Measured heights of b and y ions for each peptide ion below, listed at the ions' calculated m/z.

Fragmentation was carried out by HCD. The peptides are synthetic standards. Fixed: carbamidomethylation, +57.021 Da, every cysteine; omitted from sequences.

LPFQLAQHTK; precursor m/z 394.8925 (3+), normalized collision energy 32
[147.11,205] y_1
[193.11,77] y_3^2
[211.14,179] b_2
[248.16,487] y_2
[292.66,64] y_5^2
[349.20,102] y_6^2
[358.21,64] b_3
[385.22,845] y_3
[413.23,38] y_7^2
[468.26,38] b_8^2
[486.27,525] b_4
[486.77,192] y_8^2
[513.28,295] y_4
[535.29,154] y_9^2
[584.32,999] y_5
[599.36,51] b_5
[670.39,26] b_6
[697.40,999] y_6
[825.46,346] y_7
[972.53,346] y_8

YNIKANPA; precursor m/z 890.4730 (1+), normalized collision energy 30
[187.11,150] y_2
[278.11,999] b_2
[391.20,370] b_3
[500.28,180] y_5
[519.29,130] b_4
[590.33,589] b_5
[704.37,819] b_6
[801.43,60] b_7

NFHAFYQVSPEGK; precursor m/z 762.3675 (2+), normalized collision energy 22
[204.13,80] y_2
[262.12,10] b_2
[399.18,230] b_3
[430.23,260] y_4
[470.21,190] b_4
[517.26,190] y_5
[616.33,40] y_6
[617.28,110] b_5
[631.81,999] y_11^2
[705.35,80] y_12^2
[744.39,80] y_7
[780.35,70] b_6
[907.45,150] y_8
[908.40,80] b_7
[1007.47,160] b_8
[1054.52,260] y_9
[1094.51,150] b_9
[1125.56,310] y_10
[1262.62,60] y_11
[1320.60,40] b_11